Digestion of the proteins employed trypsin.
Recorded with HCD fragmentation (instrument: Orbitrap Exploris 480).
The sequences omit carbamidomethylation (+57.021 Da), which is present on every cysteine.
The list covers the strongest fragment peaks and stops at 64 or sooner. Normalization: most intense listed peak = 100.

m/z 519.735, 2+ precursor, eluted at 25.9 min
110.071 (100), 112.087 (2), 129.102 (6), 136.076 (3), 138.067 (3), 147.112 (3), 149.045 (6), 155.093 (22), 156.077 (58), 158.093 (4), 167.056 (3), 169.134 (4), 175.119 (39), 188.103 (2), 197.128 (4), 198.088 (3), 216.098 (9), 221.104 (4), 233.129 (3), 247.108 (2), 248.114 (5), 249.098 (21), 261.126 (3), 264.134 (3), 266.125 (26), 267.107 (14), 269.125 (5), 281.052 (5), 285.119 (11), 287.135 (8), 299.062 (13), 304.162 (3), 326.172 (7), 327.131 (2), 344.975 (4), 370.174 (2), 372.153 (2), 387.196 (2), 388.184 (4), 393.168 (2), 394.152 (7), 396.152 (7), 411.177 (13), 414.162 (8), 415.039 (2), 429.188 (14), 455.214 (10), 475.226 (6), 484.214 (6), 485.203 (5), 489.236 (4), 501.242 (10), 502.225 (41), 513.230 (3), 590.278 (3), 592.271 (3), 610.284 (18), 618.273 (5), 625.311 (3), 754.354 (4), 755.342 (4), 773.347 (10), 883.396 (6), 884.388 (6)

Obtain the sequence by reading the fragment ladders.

The neutral mass of the precursor (m/z 519.735, 2+) is 1037.455 Da.

y series, read from the C-terminus, starting from water plus a proton (19.018):
y1 156.077: +137.059 = H
y2 285.119: +129.042 = E
y3 414.162: +129.043 = E
y4 513.230: +99.068 = V
y5 610.284: +97.054 = P
y6 773.347: +163.063 = Y
From the final y ion to the whole peptide (MH+): 265.12 = perhaps H + Q (order unknown)

b series from the N-terminal end, starting value H+ (1.007):
b2 266.125: +265.118 = perhaps H + Q (order unknown)
b3 429.188: +163.063 = Y
b5 625.311: +196.123 = perhaps P + V (order unknown)
b6 754.354: +129.043 = E
b7 883.396: +129.042 = E
Delta mass, final b ion to full peptide (MH+ minus water): 137.06 = H

The steps fix <265.118>YPVEEH, where a mass stands for residues that they leave open.

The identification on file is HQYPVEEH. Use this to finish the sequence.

265.118 = HQ (calculated 265.117)
The peptide's calculated mass is 1037.457 Da.

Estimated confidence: 99%
Ion assignments: [(156.077, "y1"), (285.119, "y2"), (414.162, "y3"), (513.230, "y4"), (610.284, "y5"), (773.347, "y6"), (266.125, "b2"), (429.188, "b3"), (625.311, "b5"), (754.354, "b6"), (883.396, "b7"), (138.067, "y1-H2O"), (267.107, "y2-H2O"), (396.152, "y3-H2O"), (592.271, "y5-H2O"), (755.342, "y6-H2O"), (248.114, "b2-H2O"), (249.098, "b2-NH3"), (411.177, "b3-H2O"), (169.134, "int. PV-CO"), (197.128, "int. PV"), (233.129, "int. YP-CO"), (261.126, "int. YP"), (326.172, "int. PVE"), (455.214, "int. PVEE"), (489.236, "int. YPVE"), (110.071, "imm. H"), (136.076, "imm. Y")]